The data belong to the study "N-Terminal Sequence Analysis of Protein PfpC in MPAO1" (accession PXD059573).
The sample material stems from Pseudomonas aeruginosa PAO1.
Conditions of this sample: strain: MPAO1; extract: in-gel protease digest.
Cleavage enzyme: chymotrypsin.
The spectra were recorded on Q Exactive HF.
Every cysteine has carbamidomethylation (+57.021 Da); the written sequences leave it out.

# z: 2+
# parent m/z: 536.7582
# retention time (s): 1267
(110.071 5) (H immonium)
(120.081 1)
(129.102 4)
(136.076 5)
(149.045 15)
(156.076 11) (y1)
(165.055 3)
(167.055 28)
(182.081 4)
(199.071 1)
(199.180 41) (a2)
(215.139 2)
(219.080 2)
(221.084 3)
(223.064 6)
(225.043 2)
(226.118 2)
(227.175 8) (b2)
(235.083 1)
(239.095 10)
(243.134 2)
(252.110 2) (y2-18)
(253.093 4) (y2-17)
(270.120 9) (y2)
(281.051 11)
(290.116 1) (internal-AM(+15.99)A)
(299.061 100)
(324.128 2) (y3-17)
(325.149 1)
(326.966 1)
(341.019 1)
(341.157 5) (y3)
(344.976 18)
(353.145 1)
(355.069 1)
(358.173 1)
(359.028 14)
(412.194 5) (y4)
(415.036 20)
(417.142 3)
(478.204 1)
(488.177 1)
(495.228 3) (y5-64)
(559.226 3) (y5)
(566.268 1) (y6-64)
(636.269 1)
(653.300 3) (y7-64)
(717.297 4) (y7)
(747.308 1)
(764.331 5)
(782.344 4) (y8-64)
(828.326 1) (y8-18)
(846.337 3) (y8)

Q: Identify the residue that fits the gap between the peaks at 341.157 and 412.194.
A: The step is 71.037; alanine (A) has residue mass 71.037 and matches it.

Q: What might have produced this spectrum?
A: LIESAM(+15.99)AANH - 0.99